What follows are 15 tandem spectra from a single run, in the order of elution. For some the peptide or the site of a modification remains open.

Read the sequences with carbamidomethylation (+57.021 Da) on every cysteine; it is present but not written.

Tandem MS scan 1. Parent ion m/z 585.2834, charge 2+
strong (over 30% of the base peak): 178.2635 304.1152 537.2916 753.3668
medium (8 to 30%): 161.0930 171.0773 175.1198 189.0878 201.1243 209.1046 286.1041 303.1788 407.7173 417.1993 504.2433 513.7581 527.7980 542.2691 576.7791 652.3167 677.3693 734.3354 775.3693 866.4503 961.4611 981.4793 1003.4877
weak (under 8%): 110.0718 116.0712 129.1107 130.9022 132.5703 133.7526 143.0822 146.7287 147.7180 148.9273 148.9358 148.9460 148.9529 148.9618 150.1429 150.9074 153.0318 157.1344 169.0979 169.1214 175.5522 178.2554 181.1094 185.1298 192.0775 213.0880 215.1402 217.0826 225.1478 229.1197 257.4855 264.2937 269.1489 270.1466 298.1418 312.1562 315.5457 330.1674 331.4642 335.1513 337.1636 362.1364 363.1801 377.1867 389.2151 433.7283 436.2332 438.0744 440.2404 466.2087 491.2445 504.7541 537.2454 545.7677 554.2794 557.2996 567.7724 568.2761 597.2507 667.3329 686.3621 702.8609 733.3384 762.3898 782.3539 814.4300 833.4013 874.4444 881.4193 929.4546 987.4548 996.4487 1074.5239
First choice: none found

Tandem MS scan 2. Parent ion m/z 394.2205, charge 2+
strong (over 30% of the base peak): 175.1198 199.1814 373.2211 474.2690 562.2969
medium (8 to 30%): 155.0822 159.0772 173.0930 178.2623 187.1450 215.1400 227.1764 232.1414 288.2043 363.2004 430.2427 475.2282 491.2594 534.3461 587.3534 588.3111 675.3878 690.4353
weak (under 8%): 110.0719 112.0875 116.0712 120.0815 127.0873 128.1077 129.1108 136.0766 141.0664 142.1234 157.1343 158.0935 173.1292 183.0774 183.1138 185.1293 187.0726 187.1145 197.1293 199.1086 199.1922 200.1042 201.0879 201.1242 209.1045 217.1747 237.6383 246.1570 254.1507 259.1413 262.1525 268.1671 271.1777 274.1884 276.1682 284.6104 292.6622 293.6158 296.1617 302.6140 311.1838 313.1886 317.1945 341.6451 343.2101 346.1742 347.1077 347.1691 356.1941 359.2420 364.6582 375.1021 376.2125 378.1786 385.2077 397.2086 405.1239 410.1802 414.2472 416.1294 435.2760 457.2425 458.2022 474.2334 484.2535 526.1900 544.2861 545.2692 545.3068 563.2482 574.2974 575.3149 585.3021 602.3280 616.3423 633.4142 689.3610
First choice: EAITPTR
Confidence: 85%
Alternatives: other - 15%
Labelled peaks:
y3	373.2211
y4	474.2690
y1	175.1198
y5	587.3534
a2	173.0930
b2-H2O	183.0774
b4-H2O	397.2086
b2	201.0879
y1-NH3	158.0935
y2	276.1682
y3-NH3	356.1941
y4^2	237.6383
y2-NH3	259.1413
b3-H2O	296.1617
R-NH3 immonium	112.0875
y4-NH3	457.2425

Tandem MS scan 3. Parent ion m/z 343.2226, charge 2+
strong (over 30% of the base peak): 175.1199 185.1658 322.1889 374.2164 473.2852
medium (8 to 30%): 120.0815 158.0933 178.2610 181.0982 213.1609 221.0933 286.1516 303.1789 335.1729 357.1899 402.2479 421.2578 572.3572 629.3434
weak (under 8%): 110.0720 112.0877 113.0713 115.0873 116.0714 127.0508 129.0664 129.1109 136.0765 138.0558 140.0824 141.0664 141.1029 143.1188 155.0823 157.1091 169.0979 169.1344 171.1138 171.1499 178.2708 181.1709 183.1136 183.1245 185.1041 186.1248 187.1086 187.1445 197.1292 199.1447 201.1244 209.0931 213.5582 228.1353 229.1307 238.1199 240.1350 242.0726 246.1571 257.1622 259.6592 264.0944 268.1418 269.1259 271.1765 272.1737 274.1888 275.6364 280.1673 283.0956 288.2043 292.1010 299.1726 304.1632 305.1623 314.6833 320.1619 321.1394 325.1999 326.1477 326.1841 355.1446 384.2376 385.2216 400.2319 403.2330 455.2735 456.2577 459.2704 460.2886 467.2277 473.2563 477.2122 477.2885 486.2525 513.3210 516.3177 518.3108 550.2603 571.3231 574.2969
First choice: LVVAGAR
Confidence: 95%
Labelled peaks:
y5	473.2852
y1	175.1199
a2	185.1658
y4	374.2164
b2	213.1609
y1-NH3	158.0933
y6	572.3572
y3-NH3	286.1516
y3	303.1789
y4-NH3	357.1899
internal VAG	228.1353
R-NH3 immonium	112.0877
y2-NH3	229.1307
y5-NH3	456.2577
internal VA-CO	143.1188
y2	246.1571
internal VA	171.1138
internal VV-CO	171.1499
y1-H2O	157.1091
internal VAGA	299.1726
internal VV	199.1447
internal AG	129.0664

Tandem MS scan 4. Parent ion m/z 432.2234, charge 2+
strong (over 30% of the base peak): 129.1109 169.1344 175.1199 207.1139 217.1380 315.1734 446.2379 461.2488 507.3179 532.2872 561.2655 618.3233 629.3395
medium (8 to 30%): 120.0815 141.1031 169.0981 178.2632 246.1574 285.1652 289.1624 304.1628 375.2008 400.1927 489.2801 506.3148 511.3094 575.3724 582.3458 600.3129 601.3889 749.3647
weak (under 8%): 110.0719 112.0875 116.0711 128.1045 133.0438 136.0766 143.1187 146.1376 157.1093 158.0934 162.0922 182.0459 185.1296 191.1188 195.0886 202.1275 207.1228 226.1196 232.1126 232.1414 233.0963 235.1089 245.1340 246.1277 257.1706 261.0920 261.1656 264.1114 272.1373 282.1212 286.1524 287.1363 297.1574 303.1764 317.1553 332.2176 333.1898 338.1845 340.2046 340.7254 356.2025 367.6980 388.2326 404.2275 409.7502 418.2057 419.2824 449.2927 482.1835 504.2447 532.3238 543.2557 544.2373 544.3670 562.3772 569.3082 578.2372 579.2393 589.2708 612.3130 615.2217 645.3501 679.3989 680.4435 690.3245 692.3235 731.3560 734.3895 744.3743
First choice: SFPAGATGR
Confidence: 98%
Labelled peaks:
y7	629.3395
y7^2	315.1734
y5	461.2488
y6	532.2872
a2	207.1139
y1	175.1199
F immonium	120.0815
y3	333.1898
y1-NH3	158.0934
b2	235.1089
y4	404.2275
internal PAG	226.1196
internal PAGA	297.1574
y7-NH3	612.3130
internal GATG	287.1363
y2	232.1414
y1-H2O	157.1093
R-NH3 immonium	112.0875

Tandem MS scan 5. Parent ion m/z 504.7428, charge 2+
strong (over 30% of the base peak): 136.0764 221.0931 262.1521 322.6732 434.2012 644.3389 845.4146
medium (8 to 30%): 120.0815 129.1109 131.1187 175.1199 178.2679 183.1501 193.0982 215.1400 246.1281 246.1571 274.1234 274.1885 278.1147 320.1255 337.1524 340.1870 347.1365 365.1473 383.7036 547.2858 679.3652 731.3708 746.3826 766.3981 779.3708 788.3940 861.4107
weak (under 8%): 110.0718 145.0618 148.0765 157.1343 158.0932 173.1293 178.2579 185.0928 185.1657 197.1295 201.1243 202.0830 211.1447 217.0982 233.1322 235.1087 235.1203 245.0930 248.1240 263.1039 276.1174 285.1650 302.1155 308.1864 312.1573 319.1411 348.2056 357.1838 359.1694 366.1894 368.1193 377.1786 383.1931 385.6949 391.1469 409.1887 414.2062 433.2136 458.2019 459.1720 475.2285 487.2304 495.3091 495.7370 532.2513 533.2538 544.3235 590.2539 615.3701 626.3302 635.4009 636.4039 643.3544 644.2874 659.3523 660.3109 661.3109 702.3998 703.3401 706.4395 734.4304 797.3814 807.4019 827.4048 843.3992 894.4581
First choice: FDSDGNVVR
Confidence: 90%
Labelled peaks:
y1	175.1199
y7	746.3826
F immonium	120.0815
y8	861.4107
y2	274.1885
b2	263.1039
y5	544.3235
a2	235.1087
prec-H2O^2	495.7370
b2-H2O	245.0930
y1-NH3	158.0932
y6	659.3523
y8-H2O	843.3992

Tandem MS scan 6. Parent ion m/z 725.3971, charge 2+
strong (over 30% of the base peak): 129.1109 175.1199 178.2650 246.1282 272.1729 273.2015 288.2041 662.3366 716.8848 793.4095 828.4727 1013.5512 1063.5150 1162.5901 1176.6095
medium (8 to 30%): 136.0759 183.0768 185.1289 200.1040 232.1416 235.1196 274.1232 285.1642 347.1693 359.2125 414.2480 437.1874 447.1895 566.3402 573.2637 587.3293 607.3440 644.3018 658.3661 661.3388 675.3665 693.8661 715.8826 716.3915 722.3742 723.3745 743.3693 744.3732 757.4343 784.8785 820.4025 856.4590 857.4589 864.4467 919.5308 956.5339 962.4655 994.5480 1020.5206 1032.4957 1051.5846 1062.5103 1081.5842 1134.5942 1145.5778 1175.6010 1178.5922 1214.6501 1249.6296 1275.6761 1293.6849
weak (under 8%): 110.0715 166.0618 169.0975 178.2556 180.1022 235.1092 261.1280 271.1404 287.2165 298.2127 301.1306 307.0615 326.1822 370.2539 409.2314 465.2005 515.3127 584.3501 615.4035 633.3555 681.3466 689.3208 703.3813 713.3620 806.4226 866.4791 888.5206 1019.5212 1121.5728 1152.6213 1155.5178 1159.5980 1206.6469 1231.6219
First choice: RSYTLGQINELR
Confidence: 40%
Alternatives: other - 60%
Labelled peaks:
prec-NH3^2	716.8848
y1	175.1199
b10	1162.5901
y2	288.2041
b11	1275.6761
prec-H2O^2	716.3915
y11	1293.6849
Y immonium	136.0759
a10	1134.5942
b6-NH3	661.3388
b7	806.4226
y10	1206.6469

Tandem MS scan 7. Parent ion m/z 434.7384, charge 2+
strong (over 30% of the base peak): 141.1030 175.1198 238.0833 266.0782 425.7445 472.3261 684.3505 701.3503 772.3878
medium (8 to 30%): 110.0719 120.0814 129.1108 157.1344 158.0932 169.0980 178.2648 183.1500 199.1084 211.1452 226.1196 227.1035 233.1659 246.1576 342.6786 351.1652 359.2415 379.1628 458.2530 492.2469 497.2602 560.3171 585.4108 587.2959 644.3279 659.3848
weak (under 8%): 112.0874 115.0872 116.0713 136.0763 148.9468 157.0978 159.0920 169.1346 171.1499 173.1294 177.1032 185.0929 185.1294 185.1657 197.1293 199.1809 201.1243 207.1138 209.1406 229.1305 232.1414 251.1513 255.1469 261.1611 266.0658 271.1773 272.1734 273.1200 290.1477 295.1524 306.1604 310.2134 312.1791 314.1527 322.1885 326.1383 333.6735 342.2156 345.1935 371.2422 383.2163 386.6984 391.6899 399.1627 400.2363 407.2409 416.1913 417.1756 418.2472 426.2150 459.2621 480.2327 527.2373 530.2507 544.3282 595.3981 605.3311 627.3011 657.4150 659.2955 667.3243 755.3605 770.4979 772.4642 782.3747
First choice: ALPEWPR
Confidence: 85%
Alternatives: other - 15%
Labelled peaks:
y1	175.1198
y5	684.3505
y5^2	342.6786
y3	458.2530
a2	157.1344
y4	587.2959
y1-NH3	158.0932
b2	185.1294
y2	272.1734
R-NH3 immonium	112.0874
y5-H2O^2	333.6735
y5-NH3	667.3243
y2-NH3	255.1469
W immonium	159.0920

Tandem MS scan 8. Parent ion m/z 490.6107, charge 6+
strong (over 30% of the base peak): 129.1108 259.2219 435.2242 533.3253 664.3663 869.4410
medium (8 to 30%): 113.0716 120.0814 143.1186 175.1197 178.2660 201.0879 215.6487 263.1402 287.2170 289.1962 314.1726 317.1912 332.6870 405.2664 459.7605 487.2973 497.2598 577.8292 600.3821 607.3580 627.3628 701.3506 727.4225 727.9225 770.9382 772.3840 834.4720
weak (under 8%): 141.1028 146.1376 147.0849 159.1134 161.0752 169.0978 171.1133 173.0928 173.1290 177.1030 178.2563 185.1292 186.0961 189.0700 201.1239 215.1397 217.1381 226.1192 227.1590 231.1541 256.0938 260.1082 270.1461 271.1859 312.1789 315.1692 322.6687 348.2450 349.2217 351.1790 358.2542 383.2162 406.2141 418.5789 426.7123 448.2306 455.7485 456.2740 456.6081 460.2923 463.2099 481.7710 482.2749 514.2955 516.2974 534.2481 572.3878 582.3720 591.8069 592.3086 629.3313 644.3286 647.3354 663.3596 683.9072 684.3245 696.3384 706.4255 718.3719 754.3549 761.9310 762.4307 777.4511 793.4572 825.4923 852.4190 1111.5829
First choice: unknown

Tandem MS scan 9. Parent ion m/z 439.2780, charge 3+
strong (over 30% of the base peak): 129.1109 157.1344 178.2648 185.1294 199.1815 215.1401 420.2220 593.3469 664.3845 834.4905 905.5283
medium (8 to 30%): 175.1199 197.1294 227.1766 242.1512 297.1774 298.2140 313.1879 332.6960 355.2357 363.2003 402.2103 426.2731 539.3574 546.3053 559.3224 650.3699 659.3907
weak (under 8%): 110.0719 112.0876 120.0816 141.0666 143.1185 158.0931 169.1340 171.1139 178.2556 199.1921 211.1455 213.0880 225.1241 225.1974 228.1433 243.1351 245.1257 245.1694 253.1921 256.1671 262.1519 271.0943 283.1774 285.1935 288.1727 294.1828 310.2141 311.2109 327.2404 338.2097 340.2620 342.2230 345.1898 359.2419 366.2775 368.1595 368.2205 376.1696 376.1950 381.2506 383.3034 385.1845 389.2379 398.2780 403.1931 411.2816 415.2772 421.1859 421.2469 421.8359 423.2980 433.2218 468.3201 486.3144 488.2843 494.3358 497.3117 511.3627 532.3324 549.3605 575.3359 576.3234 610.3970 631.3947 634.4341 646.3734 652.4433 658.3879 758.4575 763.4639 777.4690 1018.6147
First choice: no peptide assigned

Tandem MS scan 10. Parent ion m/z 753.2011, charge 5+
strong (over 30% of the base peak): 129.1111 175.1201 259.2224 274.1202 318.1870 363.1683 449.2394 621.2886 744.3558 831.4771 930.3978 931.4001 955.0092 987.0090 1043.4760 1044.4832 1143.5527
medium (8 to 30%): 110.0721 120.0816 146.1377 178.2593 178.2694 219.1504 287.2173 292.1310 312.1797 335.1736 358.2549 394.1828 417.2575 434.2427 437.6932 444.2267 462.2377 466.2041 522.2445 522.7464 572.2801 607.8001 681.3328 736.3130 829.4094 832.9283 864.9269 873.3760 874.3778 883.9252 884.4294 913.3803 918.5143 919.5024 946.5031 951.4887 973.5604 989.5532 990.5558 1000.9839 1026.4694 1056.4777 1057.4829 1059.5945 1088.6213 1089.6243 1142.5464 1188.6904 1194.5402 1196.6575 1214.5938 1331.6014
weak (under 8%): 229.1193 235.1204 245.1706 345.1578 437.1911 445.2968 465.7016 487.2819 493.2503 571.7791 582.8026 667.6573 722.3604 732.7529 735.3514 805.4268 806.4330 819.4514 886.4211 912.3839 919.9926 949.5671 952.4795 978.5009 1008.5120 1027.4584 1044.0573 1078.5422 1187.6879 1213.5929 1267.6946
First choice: unassigned

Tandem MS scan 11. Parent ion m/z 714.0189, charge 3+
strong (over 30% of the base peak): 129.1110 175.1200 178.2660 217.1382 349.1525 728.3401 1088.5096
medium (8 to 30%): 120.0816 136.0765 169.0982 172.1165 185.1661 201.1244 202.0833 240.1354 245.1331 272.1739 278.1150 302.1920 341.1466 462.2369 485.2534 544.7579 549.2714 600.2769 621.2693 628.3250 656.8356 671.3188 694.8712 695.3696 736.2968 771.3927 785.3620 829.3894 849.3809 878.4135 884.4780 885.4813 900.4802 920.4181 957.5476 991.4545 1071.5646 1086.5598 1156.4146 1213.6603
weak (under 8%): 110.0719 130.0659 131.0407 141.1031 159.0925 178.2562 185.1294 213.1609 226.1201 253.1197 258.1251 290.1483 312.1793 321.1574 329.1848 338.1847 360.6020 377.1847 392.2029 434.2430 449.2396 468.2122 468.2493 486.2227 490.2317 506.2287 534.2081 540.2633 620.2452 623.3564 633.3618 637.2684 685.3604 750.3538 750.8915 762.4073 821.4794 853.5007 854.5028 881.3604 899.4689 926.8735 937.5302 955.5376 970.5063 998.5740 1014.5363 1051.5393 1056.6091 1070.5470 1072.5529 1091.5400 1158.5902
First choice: no confident match

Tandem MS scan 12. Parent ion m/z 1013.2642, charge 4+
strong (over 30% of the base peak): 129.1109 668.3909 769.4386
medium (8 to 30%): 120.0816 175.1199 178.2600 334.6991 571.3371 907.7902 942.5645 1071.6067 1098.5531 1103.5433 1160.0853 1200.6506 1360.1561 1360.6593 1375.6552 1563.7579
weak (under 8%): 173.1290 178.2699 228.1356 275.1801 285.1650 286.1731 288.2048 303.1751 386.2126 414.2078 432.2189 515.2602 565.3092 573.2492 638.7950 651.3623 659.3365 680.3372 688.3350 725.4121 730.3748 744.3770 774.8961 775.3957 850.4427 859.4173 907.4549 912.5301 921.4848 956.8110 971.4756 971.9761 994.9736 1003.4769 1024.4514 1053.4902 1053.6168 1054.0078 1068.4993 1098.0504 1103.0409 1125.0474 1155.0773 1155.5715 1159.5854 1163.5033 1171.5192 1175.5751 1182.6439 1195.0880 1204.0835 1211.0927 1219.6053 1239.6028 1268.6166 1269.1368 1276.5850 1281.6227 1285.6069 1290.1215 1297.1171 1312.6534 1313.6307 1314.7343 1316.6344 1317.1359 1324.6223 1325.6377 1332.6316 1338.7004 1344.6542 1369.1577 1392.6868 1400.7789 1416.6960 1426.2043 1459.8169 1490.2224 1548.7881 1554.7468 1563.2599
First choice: no peptide assigned

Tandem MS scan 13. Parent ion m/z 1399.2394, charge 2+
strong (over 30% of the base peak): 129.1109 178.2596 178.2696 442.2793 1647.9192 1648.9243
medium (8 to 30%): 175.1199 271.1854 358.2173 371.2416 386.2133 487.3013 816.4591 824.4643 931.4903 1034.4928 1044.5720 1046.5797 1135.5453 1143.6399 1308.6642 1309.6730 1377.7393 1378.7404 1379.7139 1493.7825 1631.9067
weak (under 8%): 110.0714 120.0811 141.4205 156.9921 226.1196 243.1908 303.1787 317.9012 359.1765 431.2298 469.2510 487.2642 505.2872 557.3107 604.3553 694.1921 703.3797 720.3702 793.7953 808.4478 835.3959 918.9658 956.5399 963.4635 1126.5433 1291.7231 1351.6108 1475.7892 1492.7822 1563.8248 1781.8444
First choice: unknown

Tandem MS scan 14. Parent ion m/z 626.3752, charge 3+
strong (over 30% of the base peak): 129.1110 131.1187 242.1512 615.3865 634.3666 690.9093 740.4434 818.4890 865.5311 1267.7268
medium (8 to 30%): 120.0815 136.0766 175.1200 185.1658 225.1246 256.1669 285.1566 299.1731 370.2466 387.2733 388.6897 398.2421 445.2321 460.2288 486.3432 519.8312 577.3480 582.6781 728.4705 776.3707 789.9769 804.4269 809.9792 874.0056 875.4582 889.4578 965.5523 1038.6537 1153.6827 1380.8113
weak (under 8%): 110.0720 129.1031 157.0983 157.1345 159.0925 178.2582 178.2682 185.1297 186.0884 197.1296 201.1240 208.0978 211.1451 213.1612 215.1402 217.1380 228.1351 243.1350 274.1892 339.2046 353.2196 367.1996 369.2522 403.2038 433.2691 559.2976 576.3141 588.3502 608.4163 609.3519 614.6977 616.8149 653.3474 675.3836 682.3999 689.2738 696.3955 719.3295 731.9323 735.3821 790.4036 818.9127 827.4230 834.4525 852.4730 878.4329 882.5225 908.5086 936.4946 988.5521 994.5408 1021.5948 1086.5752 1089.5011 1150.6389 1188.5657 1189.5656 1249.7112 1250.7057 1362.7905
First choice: no peptide assigned

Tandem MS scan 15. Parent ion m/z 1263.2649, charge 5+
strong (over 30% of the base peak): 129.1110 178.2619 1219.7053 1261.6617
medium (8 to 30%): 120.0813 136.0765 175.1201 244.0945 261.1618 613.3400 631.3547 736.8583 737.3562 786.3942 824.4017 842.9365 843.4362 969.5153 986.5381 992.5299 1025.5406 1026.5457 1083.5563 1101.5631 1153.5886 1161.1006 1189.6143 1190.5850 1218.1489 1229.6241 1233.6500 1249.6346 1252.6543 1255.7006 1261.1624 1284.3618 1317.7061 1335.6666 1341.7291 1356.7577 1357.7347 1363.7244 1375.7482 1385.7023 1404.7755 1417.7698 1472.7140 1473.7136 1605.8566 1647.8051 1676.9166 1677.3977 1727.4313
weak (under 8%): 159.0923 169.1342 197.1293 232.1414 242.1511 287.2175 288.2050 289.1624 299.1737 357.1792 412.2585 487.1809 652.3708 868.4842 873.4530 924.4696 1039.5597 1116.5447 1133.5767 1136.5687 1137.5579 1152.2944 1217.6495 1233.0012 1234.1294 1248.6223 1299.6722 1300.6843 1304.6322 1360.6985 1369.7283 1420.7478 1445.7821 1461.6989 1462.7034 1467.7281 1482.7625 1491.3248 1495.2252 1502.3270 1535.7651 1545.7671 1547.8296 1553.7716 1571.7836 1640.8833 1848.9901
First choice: not identified

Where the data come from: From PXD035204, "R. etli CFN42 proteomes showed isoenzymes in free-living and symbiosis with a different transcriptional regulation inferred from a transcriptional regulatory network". The sample was sourced from Rhizobium etli CFN 42. The sample: strain: CFN42; material: bacteroids from root nodules; setting: symbiosis with Phaseolus vulgaris; time: 18 days post-inoculation. The digesting enzyme was trypsin. Acquired on LTQ with HCD.